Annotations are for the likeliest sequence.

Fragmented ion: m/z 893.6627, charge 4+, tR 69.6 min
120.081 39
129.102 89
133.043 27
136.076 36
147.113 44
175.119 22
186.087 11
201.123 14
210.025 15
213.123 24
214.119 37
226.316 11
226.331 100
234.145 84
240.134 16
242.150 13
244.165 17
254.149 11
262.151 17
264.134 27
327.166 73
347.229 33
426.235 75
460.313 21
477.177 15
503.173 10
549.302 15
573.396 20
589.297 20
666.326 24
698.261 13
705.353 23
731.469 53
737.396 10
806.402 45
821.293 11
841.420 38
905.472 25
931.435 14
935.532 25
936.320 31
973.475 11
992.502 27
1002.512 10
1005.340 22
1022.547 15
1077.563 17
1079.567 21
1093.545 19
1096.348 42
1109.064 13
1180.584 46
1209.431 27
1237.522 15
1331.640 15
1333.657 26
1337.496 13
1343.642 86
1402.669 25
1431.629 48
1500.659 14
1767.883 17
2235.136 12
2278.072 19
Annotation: 147.113 -> y1, 234.145 -> y2, 347.229 -> y3, 460.313 -> y4, 573.396 -> y5, 731.469 -> y7, 935.532 -> y9, 1022.547 -> y10, 1079.567 -> y11, 2235.136 -> y23, 821.293 -> b6, 936.320 -> b7, 1096.348 -> b8, 1209.431 -> b9, 1337.496 -> b10, 129.102 -> y1-H2O, 1109.064 -> y23-H2O^2, 240.134 -> b2-H2O, 120.081 -> immonium F, 133.043 -> immonium C(cam)
Rank 1: KEC[+57.0215]ENC[+57.0215]DC[+57.0215]LQGFQLTHSLGGGTGSGM[+15.9949]GTLLISK
Reliability: high
Modified residues: carbamidomethylation on C3, carbamidomethylation on C6, carbamidomethylation on C8 and oxidation on M26
Calculated mass: 3570.6211 Da
Mass error: +0.2 ppm
Measured neutral mass: 3570.622 Da
Stretches of unproven order: K1-C6, G11-T22, G25-M26, G27-T28

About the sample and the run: The sample is from Rattus norvegicus. Conditions of this sample: strain: Brown Norway; material: visual cortex. Proteolysis was carried out with trypsin. MS/MS acquired on Orbitrap Exploris 480.